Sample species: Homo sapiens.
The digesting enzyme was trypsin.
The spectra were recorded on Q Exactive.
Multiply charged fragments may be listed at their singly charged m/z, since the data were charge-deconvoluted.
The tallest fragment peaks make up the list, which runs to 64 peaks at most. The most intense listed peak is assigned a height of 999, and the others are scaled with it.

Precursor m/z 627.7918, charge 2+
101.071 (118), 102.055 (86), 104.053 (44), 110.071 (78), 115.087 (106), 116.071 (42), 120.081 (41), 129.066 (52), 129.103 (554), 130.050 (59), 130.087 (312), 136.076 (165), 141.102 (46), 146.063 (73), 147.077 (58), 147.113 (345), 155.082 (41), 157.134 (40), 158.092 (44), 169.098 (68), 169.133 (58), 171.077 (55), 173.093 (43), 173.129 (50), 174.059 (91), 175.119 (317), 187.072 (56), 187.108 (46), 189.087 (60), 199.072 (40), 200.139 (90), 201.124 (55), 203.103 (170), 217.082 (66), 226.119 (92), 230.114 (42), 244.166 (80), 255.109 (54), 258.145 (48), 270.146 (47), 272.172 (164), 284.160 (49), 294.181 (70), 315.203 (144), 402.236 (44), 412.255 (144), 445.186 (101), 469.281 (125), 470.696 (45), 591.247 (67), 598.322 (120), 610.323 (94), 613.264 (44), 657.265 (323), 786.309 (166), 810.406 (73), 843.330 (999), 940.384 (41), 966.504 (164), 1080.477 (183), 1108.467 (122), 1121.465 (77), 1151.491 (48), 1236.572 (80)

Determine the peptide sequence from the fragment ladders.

Precursor neutral mass is 1253.569 Da (m/z 627.7918, charge state 2+).

Starting from water plus a proton (19.018), the y series reads from the C-terminus:
y1 147.113: +128.095 = K
y3 315.203: +168.090 = a gap that fits A + P (order open)
y4 412.255: +97.052 = P
y5 469.281: +57.026 = G
y6 598.322: +129.041 = E
y8 810.406: +212.084 = a gap that fits D + P (order open)
y9 966.504: +156.098 = R
Whole peptide (MH+) minus the last y ion: 288.07 = a stretch of undetermined residues

Series: b; read from: N-terminus; start: a proton (1.007):
b1 174.059: +173.052 = M with the terminal +42.01
b3 445.186: +271.127 = a gap that fits D + R (order open)
b5 657.265: +212.079 = a gap that fits D + P (order open)
b6 786.309: +129.044 = E
b7 843.330: +57.021 = G
b8 940.384: +97.054 = P
b10 1108.467: +168.083 = a gap that fits A + P (order open)
Final b -> MH+ less water: 128.10 = K

Across the two ladders, b 174.059 to the complement of y 966.504: 115.02 = D

Combined: [+42.0106]-MDR[gap 212.079]EGP[gap 168.083]K. These steps give only the mass of each gap.

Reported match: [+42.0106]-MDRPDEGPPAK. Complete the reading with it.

PD weighs 212.080, for the gap of 212.079.
PA weighs 168.090, for the gap of 168.083.
Peptide mass: 1253.571 Da (calculated).

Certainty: 0.99
Peaks accounted for: 147.113 -> y1; 315.203 -> y3; 412.255 -> y4; 469.281 -> y5; 598.322 -> y6; 810.406 -> y8; 966.504 -> y9; 174.059 -> b1; 445.186 -> b3; 657.265 -> b5; 786.309 -> b6; 843.330 -> b7; 940.384 -> b8; 470.696 -> b8^2+; 1108.467 -> b10; 129.103 -> y1-H2O; 130.087 -> y1-NH3; 200.139 -> y2-H2O; 201.124 -> y2-NH3; 146.063 -> a1; 1080.477 -> a10; 141.102 -> int. PA-CO; 155.082 -> int. GP; 169.098 -> int. PA; 187.072 -> int. EG; 102.055 -> imm. E; 104.053 -> imm. M